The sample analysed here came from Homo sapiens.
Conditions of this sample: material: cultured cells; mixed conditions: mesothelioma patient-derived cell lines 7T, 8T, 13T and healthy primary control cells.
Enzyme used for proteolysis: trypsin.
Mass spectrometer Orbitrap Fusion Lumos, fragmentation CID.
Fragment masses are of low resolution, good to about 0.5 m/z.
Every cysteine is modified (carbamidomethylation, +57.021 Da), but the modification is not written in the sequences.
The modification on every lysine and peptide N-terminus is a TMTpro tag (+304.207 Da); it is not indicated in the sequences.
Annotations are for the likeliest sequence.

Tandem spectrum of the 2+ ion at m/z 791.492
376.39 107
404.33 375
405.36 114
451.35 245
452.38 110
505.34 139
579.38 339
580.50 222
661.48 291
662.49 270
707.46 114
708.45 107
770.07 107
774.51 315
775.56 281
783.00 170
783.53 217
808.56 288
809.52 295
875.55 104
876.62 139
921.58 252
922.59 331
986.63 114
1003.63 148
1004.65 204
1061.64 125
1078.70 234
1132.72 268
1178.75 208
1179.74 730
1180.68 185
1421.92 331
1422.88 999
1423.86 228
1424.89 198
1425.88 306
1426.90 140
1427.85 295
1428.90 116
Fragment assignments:
451.35: y1
579.38: y3
707.46: y4
808.56: y5
921.58: y6
1178.75: y9
404.33: b1
505.34: b2
661.48: b4
774.51: b5
875.55: b6
1003.63: b7
986.63: b7-NH3
376.39: a1
405.36: b1 13C
Rank 1: VTGVITQGAK
ID confidence: confident
Formula: C58[13C]14H126N14[15N]4O20; Calculated mass: 1580.9747 Da; Matched intensity: 32%; Bond coverage: 7 of 9; Source protein: EGF-like repeat and discoidin I-like domain-containing protein 3 (EDIL3, O43854); Position in protein: 226-235; Neutral mass: 1580.969 Da; Residues whose order the peaks leave open: G3-V4, G8-A9